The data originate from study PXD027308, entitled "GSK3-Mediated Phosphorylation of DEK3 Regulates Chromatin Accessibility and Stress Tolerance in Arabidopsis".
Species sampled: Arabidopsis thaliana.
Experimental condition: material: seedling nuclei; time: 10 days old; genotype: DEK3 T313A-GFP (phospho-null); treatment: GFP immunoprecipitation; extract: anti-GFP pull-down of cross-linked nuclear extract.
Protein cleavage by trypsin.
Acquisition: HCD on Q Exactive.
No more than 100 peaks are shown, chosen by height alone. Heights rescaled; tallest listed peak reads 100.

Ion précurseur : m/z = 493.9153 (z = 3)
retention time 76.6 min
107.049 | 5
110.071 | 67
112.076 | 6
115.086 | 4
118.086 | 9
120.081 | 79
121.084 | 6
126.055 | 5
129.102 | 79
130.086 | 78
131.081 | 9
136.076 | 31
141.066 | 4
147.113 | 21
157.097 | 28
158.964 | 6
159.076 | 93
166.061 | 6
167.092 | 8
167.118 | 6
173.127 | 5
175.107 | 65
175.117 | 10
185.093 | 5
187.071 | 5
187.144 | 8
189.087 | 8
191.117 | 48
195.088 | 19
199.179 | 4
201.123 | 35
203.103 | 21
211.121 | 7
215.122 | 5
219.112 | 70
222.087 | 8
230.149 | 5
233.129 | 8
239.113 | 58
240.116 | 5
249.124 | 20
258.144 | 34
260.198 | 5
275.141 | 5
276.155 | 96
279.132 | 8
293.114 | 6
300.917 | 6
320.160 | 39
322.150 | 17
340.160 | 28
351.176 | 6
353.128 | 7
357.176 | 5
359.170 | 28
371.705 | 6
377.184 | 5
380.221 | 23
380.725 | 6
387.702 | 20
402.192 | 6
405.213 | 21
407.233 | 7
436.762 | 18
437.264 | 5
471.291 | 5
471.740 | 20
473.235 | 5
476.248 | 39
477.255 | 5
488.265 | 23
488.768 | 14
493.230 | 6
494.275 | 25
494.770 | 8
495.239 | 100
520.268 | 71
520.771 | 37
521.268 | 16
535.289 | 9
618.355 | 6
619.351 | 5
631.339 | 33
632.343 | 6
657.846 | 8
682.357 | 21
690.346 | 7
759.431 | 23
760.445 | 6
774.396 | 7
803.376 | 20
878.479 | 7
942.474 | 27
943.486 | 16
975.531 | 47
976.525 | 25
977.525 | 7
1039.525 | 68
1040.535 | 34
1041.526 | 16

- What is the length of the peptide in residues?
  The peptide is 12 residues long.

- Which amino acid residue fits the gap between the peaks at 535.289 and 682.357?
  With a residue mass of 147.068, phenylalanine (F) matches the gap of 147.068.

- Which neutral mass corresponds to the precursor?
  Neutral mass = 3 × (m/z − 1.00728) = 1478.724 Da.

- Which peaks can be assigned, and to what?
  147.11 -> y1; 260.20 -> y2; 407.23 -> y3; 535.29 -> y4; 682.36 -> y5; 942.47 -> y7; 471.74 -> y7++; 1039.53 -> y8; 520.27 -> y8++; 203.10 -> b2; 129.10 -> y1-H2O; 130.09 -> y1-NH3; 471.29 -> y4-CH4SO; 618.36 -> y5-CH4SO; 878.48 -> y7-CH4SO; 975.53 -> y8-CH4SO; 488.27 -> y8-CH4SO++; 185.09 -> b2-H2O; 175.11 -> a2; 276.16 -> a3; 322.15 -> internal-TTH-H2O; 340.16 -> internal-TTH; 110.07 -> Imm-H; 120.08 -> Imm-F; 136.08 -> Imm-Y; 121.08 -> Imm-F isotope; 488.77 -> y8-CH4SO++ isotope; 520.77 -> y8++ isotope; 521.27 -> y8++ 2nd isotope; 1040.54 -> y8 isotope

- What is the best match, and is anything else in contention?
  * TTTHPPYFQM[Oxidation]IK: 0.99

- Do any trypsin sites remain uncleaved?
  Zero missed sites.